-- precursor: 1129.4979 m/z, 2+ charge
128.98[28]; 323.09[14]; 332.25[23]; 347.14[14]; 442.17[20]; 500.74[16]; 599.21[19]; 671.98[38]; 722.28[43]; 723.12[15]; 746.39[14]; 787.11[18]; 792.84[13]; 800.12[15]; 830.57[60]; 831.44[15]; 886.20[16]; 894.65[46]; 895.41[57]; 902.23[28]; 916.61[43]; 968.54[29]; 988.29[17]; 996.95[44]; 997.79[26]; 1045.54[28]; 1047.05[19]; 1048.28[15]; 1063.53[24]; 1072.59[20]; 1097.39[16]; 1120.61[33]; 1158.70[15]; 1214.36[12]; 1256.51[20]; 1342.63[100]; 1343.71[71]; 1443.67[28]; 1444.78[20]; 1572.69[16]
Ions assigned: {"y12 or b12": 1342.63, "y15 2+": 830.57, "y16 2+": 895.41, "y18 2+": 996.95, "y13 2+": 722.28, "y8": 916.61, "y12 2+": 671.98, "p-H2O 2+": 1120.61, "y17 2+": 968.54, "y9": 1045.54, "y13": 1443.67, "y19-H2O 2+": 1063.53, "y3": 332.25, "y19 2+": 1072.59, "a4": 442.17, "y13 13C": 1444.78, "b5": 599.21, "y14 2+ or a7": 787.11, "y18-H2O 2+": 988.29, "y14": 1572.69, "y16-H2O 2+": 886.20, "y10": 1158.70, "y6": 746.39, "b3": 323.09}
Potential peptides: {"NC(+47.98)GFESETPSLEGLREENAK": 0.90}
Error: +0.3 ppm | Matched intensity: 67% | Backbone bonds with an ion: 13 of 19 | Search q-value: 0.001

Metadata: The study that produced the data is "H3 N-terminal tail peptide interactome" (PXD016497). The sample originates from Xenopus laevis. Sample details: material: egg extract; extract: biotinylated H3.3 N-terminal tail peptide pull-down, streptavidin beads. Proteins were subjected to digestion with trypsin. Recorded with HCD fragmentation (instrument: Orbitrap Fusion). Fragment m/z values are accurate only to about 0.5.